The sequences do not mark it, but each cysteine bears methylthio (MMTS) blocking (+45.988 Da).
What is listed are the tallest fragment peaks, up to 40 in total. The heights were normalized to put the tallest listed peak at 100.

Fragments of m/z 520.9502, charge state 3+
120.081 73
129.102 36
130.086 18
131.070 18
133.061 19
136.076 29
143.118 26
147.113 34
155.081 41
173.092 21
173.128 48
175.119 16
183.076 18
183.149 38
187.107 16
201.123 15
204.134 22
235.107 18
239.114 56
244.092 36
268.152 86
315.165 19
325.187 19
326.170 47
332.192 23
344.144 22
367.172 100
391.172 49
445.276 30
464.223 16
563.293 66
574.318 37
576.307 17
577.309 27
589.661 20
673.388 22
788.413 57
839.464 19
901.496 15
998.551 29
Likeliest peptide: THQPVPLDVELQGK (near certain, 99%)
Modified residues: none; Chemical formula: C69H113N19O22; Calculated monoisotopic mass: 1559.8308 Da; Share of listed intensity explained: 52%; Bonds covered: 12 of 13; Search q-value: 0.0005; Protein match: P-type Ca(2+) transporter (AXG93_2139s1060, A0A176WLQ4); Protein positions: 193-206; Taxon: Marchantia polymorpha; Precursor neutral mass: 1559.829 Da
Peak assignments: y1-H2O (129.10) | y1-NH3 (130.09) | y1 (147.11) | y2-NH3 (187.11) | y2 (204.13) | b2 (239.11) | y3-NH3 (315.17) | int(QPV) (325.19) | int(PLD) (326.17) | y3 (332.19) | int(DVE) (344.14) | b3 (367.17) | y4 (445.28) | b4 (464.22) | b5 (563.29) | y5 (574.32) | y6 (673.39) | y7 (788.41) | y8 (901.50) | y9 (998.55)

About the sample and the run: The sample was prepared from Marchantia polymorpha. The sample was digested using trypsin. Spectra were recorded on Orbitrap Exploris 480 using HCD fragmentation.